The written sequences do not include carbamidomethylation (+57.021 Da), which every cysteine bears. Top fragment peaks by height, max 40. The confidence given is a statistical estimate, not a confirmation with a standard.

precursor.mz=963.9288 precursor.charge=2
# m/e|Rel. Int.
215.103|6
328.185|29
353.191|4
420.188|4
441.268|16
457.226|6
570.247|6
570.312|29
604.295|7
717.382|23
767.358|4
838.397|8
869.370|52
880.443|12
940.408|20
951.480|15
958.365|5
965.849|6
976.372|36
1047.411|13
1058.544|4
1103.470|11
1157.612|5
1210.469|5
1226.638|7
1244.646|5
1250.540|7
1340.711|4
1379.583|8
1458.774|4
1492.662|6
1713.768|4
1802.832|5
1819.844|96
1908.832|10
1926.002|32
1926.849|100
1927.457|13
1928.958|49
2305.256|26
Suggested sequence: DVLIEFYAPW(diox)CGHCK 75%
Measured neutral mass: 1925.843 Da
Peaks accounted for: 215.10: b2, 328.19: b3, 441.27: b4, 570.31: b5, 717.38: b6, 880.44: b7, 951.48: b8, 976.37: y7, 1047.41: y8, 1210.47: y9, 1926.85: precursor

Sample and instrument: The sample is from Mus musculus. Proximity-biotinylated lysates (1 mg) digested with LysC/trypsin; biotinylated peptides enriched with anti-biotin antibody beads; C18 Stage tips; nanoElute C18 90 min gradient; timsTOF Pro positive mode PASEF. Recorded for this sample: treatment: proximity-dependent biotinylation of Lima1 interactors; extract: anti-biotin antibody enrichment of biotinylated peptides. For digestion, trypsin was used. For these measurements the instrument was timsTOF Pro. Note that fragments of known charge are reported as if singly charged.